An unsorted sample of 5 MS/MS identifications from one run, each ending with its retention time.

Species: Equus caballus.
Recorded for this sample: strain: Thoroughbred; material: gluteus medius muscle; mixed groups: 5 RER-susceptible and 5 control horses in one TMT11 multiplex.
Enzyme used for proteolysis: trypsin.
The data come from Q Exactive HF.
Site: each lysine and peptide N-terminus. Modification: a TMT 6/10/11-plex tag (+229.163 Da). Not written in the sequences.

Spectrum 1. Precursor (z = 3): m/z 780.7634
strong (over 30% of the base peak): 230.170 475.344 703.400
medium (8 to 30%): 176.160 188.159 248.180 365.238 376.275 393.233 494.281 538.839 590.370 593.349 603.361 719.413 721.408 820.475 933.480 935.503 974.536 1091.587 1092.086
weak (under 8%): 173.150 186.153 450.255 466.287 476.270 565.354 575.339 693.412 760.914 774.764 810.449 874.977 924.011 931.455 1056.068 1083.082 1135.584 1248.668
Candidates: {"YTVQVDAEEKEDVK": 0.99}
Marked peaks:
mz,ion
376.275,y1
475.344,y2
590.370,y3
719.413,y4
538.839,y5²⁺
603.361,y6²⁺
703.400,y8²⁺
760.914,y9²⁺
810.449,y10²⁺
924.011,y12²⁺
974.536,y13²⁺
393.233,b1
494.281,b2
593.349,b3
721.408,b4
820.475,b5
935.503,b6
1135.584,b8
933.480,b12²⁺
476.270,b2-H2O
575.339,b3-H2O
365.238,a1
466.287,a2
565.354,a3
693.412,a4
774.764,p-H2O³⁺
230.170,cleaved tag
Retention time: 63.0 min

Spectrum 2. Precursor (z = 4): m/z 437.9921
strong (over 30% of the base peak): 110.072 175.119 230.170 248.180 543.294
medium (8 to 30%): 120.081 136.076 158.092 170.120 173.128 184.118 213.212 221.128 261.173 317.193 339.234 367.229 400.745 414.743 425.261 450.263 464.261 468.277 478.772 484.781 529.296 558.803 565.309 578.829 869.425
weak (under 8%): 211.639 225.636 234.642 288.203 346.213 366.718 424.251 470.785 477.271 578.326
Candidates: {"ARPHHAGEVTFAAR": 0.99}
Marked peaks:
mz,ion
175.119,y1
317.193,y3
464.261,y4
565.309,y5
346.213,b4²⁺
414.743,b5²⁺
450.263,b6²⁺
478.772,b7²⁺
543.294,b8²⁺
158.092,y1-NH3
110.072,Imm-H
120.081,Imm-F
230.170,cleaved tag
Retention time: 22.8 min

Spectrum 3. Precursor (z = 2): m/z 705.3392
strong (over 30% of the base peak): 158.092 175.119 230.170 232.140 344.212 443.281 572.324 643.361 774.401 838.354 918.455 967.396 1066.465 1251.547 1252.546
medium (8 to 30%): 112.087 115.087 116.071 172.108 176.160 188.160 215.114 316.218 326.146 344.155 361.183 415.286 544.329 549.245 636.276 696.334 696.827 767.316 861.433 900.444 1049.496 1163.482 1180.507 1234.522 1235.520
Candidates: {"NVEAMSGMEGR": 0.99}
Marked peaks:
mz,ion
175.119,y1
232.140,y2
361.183,y3
549.245,y5
636.276,y6
767.316,y7
838.354,y8
967.396,y9
1066.465,y10
344.212,b1
443.281,b2
572.324,b3
643.361,b4
774.401,b5
861.433,b6
918.455,b7
1049.496,b8
158.092,y1-NH3
215.114,y2-NH3
344.155,y3-NH3
900.444,b7-H2O
316.218,a1
415.286,a2
544.329,a3
696.334,p-H2O²⁺
696.827,p-NH3²⁺
112.087,Imm-R-NH3
230.170,cleaved tag
Retention time: 51.8 min

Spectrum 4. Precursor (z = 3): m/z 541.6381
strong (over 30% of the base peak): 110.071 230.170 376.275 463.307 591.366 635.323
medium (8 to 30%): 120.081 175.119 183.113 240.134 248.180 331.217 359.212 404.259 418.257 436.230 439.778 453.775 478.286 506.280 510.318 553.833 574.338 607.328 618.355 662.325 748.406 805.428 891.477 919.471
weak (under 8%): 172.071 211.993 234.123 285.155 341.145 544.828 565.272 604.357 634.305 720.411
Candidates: {"EFEIGNLQSK": 0.99}
Marked peaks:
mz,ion
376.275,y1
463.307,y2
591.366,y3
359.212,b1
506.280,b2
635.323,b3
748.406,b4
805.428,b5
919.471,b6
574.338,y3-NH3
331.217,a1
478.286,a2
607.328,a3
720.411,a4
891.477,a6
172.071,int. GN
285.155,int. IGN
120.081,Imm-F
230.170,cleaved tag
Retention time: 77.9 min

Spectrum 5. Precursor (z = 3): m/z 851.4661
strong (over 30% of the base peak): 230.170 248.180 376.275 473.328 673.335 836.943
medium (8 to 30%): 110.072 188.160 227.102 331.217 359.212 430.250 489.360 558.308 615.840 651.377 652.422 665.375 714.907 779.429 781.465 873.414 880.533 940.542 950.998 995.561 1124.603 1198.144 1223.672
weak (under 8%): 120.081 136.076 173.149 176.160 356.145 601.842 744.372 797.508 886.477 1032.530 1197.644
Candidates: {"EAQDAEKVVEDVEYLK": 0.99}
Marked peaks:
mz,ion
376.275,y1
489.360,y2
652.422,y3
781.465,y4
880.533,y5
995.561,y6
1124.603,y7
1223.672,y8
940.542,y12²⁺
359.212,b1
430.250,b2
558.308,b3
673.335,b4
744.372,b5
873.414,b6
615.840,b7²⁺
665.375,b8²⁺
714.907,b9²⁺
779.429,b10²⁺
836.943,b11²⁺
886.477,b12²⁺
950.998,b13²⁺
1032.530,b14²⁺
331.217,a1
136.076,Imm-Y
230.170,cleaved tag
Retention time: 92.9 min